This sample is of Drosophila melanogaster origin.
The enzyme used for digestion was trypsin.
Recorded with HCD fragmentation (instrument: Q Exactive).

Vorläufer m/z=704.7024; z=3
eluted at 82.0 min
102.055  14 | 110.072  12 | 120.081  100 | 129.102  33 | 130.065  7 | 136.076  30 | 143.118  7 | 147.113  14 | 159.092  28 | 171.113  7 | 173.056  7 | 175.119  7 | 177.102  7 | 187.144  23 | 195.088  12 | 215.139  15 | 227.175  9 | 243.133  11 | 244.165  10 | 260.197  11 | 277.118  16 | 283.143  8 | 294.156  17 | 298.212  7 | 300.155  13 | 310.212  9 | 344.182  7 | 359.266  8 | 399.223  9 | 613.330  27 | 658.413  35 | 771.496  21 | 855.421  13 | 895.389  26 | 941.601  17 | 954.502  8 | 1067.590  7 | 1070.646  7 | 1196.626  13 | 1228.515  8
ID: GHVISDDGGGFEGLIGLEVLK
ID confidence: confident
Modifications: none
Calculated monoisotopic mass: 2111.0899 Da
Bond coverage: 11 of 20
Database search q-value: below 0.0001
Protein match: ATP-dependent RNA helicase (cg9143, Q6NQY9)
Position in protein: 37-57
Ions assigned: {"102.055": "immonium E", "110.072": "immonium H", "120.081": "immonium F", "129.102": "y1-18", "143.118": "int(GL-28)", "147.113": "y1", "171.113": "int(GL)", "173.056": "int(DG)", "195.088": "b2", "215.139": "int(LE-28)", "227.175": "int(LI)", "243.133": "int(LE)", "260.197": "y2", "277.118": "int(FE)", "294.156": "b3", "300.155": "int(EGL)", "359.266": "y3", "399.223": "int(GLEV)", "658.413": "y6", "771.496": "y7", "895.389": "b10", "941.601": "y9", "1070.646": "y10", "1228.515": "b13"}